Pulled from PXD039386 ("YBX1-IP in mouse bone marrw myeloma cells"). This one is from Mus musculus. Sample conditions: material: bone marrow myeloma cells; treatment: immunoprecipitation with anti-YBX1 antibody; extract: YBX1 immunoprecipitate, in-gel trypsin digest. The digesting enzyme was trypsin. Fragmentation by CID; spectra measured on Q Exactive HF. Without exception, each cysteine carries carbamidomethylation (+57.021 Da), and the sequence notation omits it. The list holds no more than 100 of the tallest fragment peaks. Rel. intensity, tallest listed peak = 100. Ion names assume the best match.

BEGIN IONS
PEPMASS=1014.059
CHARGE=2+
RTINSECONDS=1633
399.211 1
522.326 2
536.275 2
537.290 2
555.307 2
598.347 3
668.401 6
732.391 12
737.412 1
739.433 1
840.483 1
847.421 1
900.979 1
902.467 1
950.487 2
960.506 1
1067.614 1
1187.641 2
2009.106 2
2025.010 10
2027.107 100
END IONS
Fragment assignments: 399.211 (y3) | 536.275 (y4) | 537.290 (y9²⁺) | 555.307 (b5) | 668.401 (b6) | 732.391 (y6) | 739.433 (b7) | 840.483 (b8) | 847.421 (y7) | 900.979 (y17²⁺) | 960.506 (y8) | 1067.614 (b11) | 1187.641 (y11) | 2027.107 (p)
Proposed sequence: LLEAQIATGGIIDPVHSHR 99%
Calculated mass: 2026.0960 Da
Bond coverage: 11 of 18
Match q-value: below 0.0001
Order not shown by the fragments: E3-Q5, P14-V15, S17-R19